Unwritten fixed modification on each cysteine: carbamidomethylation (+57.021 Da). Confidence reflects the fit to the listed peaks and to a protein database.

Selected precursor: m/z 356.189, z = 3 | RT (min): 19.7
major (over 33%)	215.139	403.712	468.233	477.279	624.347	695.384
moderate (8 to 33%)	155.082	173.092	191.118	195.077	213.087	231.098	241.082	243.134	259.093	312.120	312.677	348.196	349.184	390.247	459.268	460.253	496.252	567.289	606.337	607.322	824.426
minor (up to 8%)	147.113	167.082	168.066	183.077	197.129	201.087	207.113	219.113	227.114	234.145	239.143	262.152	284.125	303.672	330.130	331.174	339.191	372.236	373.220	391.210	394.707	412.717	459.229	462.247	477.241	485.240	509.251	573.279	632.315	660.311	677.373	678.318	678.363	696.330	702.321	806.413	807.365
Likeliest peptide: LEEAFSRSK
Estimated probability: 0.99
Modifications: none | Calculated monoisotopic mass: 1065.5455 Da | Backbone bonds with an ion: 8 of 8 | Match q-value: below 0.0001
Fragment matches:
ion	m/z
y1	147.113
y2	234.145
y3	390.247
y4	477.279
y4++	239.143
y5	624.347
y5++	312.677
y6	695.384
y6++	348.196
y7	824.426
y7++	412.717
y8++	477.241
b2	243.134
y3-H2O	372.236
y3-NH3	373.220
y4-H2O	459.268
y4-NH3	460.253
y5-H2O	606.337
y5-NH3	607.322
y5-H2O++	303.672
y6-H2O	677.373
y6-NH3	678.363
y6-H2O++	339.191
y7-H2O	806.413
y7-H2O++	403.712
y8-H2O++	468.233
a2	215.139
EA-CO internal	173.092
EA-H2O internal	183.077
AF-CO internal	191.118
EA internal	201.087
AF internal	219.113
EE-CO internal	231.098
EE-H2O internal	241.082
EE internal	259.093
EEA-H2O internal	312.120
EEA internal	330.130
SRS internal	331.174
FSR internal	391.210
AFSR internal	462.247

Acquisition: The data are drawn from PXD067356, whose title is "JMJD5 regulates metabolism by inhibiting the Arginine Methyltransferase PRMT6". Species in the dataset: Homo sapiens and Mus musculus. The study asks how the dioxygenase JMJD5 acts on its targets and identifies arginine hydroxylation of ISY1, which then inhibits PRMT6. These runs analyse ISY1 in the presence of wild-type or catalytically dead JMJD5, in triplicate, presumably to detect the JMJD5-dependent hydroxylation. The sample: genotype: JMJD5 catalytically dead mutant. Cleaved with trypsin. For these measurements the instrument was Orbitrap Fusion Lumos and fragmentation was done by HCD.